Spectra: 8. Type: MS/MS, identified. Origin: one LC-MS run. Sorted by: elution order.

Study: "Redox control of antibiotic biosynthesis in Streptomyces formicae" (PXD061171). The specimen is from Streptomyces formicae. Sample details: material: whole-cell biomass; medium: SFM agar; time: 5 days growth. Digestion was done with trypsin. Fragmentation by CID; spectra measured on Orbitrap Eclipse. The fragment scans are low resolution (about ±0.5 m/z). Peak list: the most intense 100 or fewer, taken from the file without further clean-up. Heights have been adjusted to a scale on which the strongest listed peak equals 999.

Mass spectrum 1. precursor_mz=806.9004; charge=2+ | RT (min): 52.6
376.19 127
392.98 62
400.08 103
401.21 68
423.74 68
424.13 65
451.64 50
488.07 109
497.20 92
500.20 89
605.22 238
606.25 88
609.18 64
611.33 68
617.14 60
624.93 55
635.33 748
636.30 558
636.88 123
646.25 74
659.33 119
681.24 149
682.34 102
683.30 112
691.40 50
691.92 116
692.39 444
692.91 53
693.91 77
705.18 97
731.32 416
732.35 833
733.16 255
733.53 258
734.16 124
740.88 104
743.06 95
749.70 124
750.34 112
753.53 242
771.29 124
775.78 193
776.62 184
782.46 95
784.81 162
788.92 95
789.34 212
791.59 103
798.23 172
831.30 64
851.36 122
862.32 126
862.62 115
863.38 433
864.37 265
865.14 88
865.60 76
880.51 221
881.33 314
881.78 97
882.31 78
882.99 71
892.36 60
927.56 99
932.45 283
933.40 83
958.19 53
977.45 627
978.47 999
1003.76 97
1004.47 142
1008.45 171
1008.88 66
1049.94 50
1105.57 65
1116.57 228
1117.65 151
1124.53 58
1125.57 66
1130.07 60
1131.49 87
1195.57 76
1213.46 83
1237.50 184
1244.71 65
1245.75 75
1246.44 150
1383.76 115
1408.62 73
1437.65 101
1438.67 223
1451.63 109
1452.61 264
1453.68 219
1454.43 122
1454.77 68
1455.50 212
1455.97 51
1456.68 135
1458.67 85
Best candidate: [TMTpro]-AGGDAVSDFPTDR selected as M+1
Est. probability: 99%
Backbone bonds with an ion: 6 of 12
Protein: Malonyl CoA-acyl carrier protein transacylase (KY5_7337, A0A291QLM9)
Annotation:
376.19,b1
488.07,y4
605.22,b4
606.25,b4 M+1
635.33,y5
750.34,y6
862.32,b7
977.45,b8
1105.57,y10-17
1124.53,b9
1437.65,b12

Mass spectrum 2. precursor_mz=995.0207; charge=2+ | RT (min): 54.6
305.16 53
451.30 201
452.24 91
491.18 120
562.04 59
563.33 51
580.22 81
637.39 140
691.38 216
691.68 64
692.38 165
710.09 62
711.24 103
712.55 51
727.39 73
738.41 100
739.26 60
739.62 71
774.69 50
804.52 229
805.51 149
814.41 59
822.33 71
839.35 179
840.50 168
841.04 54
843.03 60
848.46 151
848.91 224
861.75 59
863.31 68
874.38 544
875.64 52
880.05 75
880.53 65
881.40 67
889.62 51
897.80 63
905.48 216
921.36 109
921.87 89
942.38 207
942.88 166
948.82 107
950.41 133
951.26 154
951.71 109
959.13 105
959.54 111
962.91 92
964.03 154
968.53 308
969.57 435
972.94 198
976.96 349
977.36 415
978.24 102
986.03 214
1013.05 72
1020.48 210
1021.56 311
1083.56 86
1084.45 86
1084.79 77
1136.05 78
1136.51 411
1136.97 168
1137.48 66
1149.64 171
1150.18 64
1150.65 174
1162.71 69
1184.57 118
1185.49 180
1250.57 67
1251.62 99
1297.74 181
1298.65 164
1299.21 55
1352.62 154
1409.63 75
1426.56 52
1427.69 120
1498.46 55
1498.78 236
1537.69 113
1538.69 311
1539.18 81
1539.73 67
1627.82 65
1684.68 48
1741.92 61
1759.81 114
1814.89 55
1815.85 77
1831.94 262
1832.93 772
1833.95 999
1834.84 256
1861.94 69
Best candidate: [TMTpro]-GEAELTDETTGEK[TMTpro] selected as M+1
Est. probability: 99%
Backbone bonds with an ion: 10 of 12
Protein: L-ectoine synthase (ectC, A0A291Q5N1)
Annotation:
451.30,y1
491.18,b2
563.33,y2-17
580.22,y2
637.39,y3
691.38,b4
738.41,y4
739.26,y4 M+1
804.52,b5
805.51,b5 M+1
839.35,y5
905.48,b6
968.53,y6
1020.48,b7
1083.56,y7
1149.64,b8
1184.57,y8
1250.57,b9
1297.74,y9
1298.65,y9 M+1
1409.63,y10-17
1537.69,b12

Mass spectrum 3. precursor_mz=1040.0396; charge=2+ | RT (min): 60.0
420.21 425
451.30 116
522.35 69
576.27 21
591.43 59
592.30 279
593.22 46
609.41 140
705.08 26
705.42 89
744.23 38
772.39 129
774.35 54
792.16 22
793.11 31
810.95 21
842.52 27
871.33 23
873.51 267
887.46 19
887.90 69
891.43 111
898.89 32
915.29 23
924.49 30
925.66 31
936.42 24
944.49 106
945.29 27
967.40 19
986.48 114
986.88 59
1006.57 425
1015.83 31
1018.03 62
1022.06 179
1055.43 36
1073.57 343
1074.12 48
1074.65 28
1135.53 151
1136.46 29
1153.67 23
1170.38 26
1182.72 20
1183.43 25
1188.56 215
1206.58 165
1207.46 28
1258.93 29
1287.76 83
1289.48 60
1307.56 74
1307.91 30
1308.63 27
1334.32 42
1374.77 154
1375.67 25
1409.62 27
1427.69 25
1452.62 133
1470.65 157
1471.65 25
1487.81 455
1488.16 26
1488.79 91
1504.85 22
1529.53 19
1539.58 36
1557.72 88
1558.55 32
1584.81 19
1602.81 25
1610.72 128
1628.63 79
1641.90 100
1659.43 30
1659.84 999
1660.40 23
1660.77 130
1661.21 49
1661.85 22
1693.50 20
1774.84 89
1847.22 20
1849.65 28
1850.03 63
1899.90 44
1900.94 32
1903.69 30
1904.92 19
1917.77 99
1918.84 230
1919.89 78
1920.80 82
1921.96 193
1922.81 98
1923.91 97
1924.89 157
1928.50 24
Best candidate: [TMTpro]-N[Deamidated]GDLSVDEATYSAK[TMTpro]
Est. probability: 99%
Backbone bonds with an ion: 13 of 13
Annotation:
420.21,b1
451.30,y1
522.35,y2
591.43,y3-18
592.30,b3
593.22,b3 M+1
609.41,y3
705.42,b4
772.39,y4
774.35,b5-18
873.51,y5
891.43,b6
944.49,y6
945.29,y6 M+1
1006.57,b7
1073.57,y7
1135.53,b8
1136.46,b8 M+1
1188.56,y8
1206.58,b9
1207.46,b9 M+1
1287.76,y9
1307.56,b10
1374.77,y10
1375.67,y10 M+1
1452.62,b11-18
1470.65,b11
1471.65,b11 M+1
1487.81,y11
1557.72,b12
1558.55,b12 M+1
1584.81,y12-18
1602.81,y12
1610.72,b13-18
1628.63,b13
1641.90,y13-18
1659.84,y13

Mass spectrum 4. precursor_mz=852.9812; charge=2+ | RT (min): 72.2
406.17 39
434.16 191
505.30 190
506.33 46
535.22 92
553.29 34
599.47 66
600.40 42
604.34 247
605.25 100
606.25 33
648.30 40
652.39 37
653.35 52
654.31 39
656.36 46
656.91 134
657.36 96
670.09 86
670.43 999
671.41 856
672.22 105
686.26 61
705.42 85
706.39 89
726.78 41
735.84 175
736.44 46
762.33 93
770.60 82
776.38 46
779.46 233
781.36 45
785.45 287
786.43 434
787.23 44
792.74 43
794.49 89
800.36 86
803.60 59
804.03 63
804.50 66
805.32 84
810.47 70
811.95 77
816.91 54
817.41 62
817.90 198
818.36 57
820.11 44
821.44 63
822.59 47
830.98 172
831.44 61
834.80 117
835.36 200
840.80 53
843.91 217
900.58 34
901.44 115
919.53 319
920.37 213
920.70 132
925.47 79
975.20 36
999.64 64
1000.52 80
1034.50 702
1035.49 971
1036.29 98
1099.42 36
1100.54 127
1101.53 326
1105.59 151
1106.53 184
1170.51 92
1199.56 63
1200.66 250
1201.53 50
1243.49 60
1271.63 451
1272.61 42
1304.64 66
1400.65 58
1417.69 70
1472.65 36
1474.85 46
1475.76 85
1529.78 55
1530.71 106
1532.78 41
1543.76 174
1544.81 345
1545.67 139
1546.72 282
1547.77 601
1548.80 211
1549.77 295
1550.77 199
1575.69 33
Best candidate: [TMTpro]-EAVTVDDAPTLLR selected as M+1
Est. probability: 99%
Backbone bonds with an ion: 9 of 12
Protein: 1-deoxy-D-xylulose-5-phosphate synthase (dxs, A0A291QKB6)
Annotation:
406.17,a1
434.16,b1
505.30,b2
506.33,b2 M+1
599.47,y5
604.34,b3
605.25,b3 M+1
652.39,y6-18
653.35,y6-17
670.43,y6
705.42,b4
776.38,a5
785.45,y7
786.43,b5-18
787.23,b5-18 M+1
804.50,b5
900.58,y8
901.44,b6-18
919.53,b6
920.37,b6 M+1
999.64,y9
1034.50,b7
1100.54,y10
1105.59,b8
1199.56,y11
1529.78,b12

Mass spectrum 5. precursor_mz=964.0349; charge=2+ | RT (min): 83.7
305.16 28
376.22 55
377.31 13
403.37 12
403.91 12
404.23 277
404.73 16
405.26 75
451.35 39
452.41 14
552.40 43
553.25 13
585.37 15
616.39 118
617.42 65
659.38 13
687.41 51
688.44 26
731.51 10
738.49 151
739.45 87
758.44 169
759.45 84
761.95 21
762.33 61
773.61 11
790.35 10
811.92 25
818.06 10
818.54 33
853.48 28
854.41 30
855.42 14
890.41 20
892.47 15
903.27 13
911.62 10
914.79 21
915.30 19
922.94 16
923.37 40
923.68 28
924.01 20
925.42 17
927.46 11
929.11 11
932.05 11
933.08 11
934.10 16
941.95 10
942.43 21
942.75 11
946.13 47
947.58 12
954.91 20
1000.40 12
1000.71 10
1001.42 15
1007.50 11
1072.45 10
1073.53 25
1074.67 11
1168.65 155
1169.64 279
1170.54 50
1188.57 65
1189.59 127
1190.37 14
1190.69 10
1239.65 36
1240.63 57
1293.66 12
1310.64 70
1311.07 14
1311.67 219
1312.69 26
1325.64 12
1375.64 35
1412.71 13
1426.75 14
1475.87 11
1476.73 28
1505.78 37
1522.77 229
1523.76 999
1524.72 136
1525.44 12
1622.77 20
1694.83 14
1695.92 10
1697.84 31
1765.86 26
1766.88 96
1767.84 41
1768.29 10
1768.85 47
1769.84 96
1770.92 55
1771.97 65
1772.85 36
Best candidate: [TMTpro]-VPDAAPAFDWTK[TMTpro] selected as M+1
Est. probability: 99%
Backbone bonds with an ion: 8 of 11
Protein: 1-deoxy-D-xylulose 5-phosphate reductoisomerase (dxr, A0A291QH61)
Annotation:
376.22,a1
404.23,b1
451.35,y1
452.41,y1 M+1
552.40,y2
553.25,y2 M+1
616.39,b3
687.41,b4
688.44,b4 M+1
738.49,y3
739.45,y3 M+1
758.44,b5
759.45,b5 M+1
761.95,y11^2
853.48,y4
1073.53,b8
1074.67,b8 M+1
1168.65,y7
1188.57,b9
1239.65,y8
1310.64,y9
1505.78,y11-17
1522.77,y11

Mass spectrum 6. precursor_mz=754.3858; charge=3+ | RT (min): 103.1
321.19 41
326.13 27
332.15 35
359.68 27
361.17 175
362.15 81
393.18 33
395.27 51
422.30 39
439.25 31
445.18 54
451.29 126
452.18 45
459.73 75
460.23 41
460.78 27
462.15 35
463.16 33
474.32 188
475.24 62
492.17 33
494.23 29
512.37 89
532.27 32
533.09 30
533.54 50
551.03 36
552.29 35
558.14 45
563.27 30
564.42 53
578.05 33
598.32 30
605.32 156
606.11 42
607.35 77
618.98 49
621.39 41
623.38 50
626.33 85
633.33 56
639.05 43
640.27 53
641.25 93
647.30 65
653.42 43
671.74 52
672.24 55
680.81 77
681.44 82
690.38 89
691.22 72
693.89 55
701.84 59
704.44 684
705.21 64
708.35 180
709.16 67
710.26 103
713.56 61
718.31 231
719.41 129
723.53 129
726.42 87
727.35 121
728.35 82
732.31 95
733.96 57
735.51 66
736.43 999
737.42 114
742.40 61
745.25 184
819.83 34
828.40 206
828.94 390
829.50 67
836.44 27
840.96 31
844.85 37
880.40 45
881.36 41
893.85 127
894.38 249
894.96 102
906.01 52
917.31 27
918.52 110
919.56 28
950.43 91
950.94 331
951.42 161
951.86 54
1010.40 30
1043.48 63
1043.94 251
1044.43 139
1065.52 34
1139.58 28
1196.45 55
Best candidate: [TMTpro]-AQTLAEFGEEQFMLWR selected as M+1
Est. probability: 98%
Backbone bonds with an ion: 9 of 15
Protein: 2,3-bisphosphoglycerate-dependent phosphoglycerate mutase (gpmA, A0ABY3WYS1)
Annotation:
361.17,y2
474.32,y3
475.24,y3 M+1
598.32,y9^2
605.32,y4 or b3
626.33,b9^2
718.31,b4
719.41,b4 M+1
727.35,y11-18^2
736.43,y11^2
828.40,y13^2 or b12^2
880.40,y6
894.38,b13^2
918.52,b6
919.56,b6 M+1
950.94,b14^2
1043.94,b15^2
1065.52,b7

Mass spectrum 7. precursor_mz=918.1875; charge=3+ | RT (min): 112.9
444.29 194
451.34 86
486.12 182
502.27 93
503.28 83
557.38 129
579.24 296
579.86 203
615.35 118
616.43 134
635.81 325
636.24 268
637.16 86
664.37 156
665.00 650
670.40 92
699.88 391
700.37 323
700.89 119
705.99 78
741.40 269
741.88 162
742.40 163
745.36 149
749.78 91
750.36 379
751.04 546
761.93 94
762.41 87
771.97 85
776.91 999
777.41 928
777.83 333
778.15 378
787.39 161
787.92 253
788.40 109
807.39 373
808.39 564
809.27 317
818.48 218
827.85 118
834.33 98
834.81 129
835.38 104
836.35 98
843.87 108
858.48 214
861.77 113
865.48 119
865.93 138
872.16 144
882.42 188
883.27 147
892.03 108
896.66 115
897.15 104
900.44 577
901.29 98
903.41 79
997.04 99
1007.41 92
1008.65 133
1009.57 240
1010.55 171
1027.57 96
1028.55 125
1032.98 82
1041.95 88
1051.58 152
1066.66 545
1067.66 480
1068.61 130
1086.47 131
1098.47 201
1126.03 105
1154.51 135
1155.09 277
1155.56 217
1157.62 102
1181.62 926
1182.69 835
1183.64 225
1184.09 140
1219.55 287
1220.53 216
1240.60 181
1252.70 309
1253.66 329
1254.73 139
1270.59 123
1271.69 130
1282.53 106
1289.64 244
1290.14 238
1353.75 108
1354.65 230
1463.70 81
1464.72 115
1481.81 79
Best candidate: [TMTpro]-DDPLLLDALGATADPDLALLGLVR selected as M+1
Est. probability: 90%
Backbone bonds with an ion: 13 of 23
Protein: Bifunctional glutamine synthetase adenylyltransferase/adenylyl-removing enzyme (glnE, A0A291Q631)
Annotation:
444.29,y4
557.38,y5
670.40,y6
741.40,y7 or y15^2
745.36,b4
750.36,b12^2
776.91,b13-18^2
858.48,b5
892.03,b15^2
1066.66,y10
1086.47,b7
1154.51,b20^2
1157.62,b8
1181.62,y11
1182.69,y11 M+1
1252.70,y12
1270.59,b9
1353.75,y13
1481.81,y15

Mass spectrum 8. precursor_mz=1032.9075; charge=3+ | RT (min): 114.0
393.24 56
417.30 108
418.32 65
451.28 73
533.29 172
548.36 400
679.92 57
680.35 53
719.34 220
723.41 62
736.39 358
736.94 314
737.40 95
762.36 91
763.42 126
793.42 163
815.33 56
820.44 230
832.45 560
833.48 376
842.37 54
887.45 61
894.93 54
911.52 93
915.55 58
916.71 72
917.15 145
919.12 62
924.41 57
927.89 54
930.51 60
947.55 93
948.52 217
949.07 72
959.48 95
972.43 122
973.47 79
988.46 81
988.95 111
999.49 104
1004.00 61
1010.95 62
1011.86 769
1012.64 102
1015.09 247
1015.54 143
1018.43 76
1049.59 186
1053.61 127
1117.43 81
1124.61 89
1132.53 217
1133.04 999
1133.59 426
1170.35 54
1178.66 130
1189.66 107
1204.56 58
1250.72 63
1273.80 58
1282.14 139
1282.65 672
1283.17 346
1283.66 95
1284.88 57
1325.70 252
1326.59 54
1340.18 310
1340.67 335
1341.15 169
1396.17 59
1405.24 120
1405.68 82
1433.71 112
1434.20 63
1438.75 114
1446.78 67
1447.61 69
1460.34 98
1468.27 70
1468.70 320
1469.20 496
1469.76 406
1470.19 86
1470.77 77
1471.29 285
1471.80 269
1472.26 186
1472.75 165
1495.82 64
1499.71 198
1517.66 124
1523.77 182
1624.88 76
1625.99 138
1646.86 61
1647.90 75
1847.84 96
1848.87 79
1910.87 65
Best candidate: [TMTpro]-LDWIPPVLASLDLPFTVERPDELR selected as M+1
Est. probability: 90%
Backbone bonds with an ion: 10 of 23
Protein: Transcriptional regulator, DeoR family (KY5_6161, A0A291QHI3)
Annotation:
393.24,y6^2
417.30,y3
418.32,b1
533.29,b2
679.92,y11^2
719.34,b3
736.39,y12^2
793.42,y21^3
832.45,b4
833.48,b4 M+1
911.52,b5-18
1133.04,y20^2
1189.66,y21^2
1282.14,y22^2
1283.17,b20^2
1340.18,b21^2 or y23^2
1405.24,b22^2
1471.80,y12
1624.88,b12